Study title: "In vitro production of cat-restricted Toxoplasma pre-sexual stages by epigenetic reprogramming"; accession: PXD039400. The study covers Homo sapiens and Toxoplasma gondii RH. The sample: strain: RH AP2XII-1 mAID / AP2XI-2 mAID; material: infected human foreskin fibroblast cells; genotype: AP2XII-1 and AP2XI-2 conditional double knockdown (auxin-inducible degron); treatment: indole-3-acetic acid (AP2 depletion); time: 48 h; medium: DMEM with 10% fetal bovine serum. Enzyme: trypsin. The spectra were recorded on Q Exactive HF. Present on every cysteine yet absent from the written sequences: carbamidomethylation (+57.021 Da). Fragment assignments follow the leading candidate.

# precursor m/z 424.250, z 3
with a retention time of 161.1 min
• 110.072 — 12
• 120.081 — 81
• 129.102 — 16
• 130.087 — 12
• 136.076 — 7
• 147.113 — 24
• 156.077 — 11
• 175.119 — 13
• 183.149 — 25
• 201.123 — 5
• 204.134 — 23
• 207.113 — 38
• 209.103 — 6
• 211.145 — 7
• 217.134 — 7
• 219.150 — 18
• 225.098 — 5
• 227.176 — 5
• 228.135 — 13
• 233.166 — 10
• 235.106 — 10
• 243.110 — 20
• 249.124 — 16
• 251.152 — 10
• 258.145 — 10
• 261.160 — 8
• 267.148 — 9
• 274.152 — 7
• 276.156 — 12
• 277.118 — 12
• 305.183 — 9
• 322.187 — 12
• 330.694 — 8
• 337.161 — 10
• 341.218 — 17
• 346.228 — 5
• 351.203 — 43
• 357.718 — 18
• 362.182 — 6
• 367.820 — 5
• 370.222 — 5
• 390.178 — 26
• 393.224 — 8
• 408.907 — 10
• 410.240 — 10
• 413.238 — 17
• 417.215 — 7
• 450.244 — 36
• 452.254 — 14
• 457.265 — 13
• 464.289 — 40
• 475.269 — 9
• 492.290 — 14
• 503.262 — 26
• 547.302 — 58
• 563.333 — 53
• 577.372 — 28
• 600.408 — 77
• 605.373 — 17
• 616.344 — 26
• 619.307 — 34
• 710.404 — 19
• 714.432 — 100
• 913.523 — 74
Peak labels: 147.113 = y1, 204.134 = y2, 351.203 = y3, 464.289 = y4, 577.372 = y5, 714.432 = y6, 357.718 = y6²⁺, 913.523 = y8, 457.265 = y8²⁺, 305.183 = y8³⁺, 129.102 = y1-H2O, 130.087 = y1-NH3, 413.238 = y7-NH3²⁺, 452.254 = b8-NH3²⁺, 217.134 = a2, 337.161 = internal AQH, 410.240 = internal PIAQ, 450.244 = internal IAQH, 492.290 = internal QHLL, 547.302 = internal PIAQH, 110.072 = immonium H, 120.081 = immonium F
Sequences that fit: {"FPIAQHLLFGK": "very high"}
Mods: none; Molecular formula: C63H95N15O13; Monoisotopic mass: 1269.7234 Da; Share of listed intensity explained: 50%; Bonds covered: 7 of 10; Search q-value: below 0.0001; Precursor neutral mass: 1269.728 Da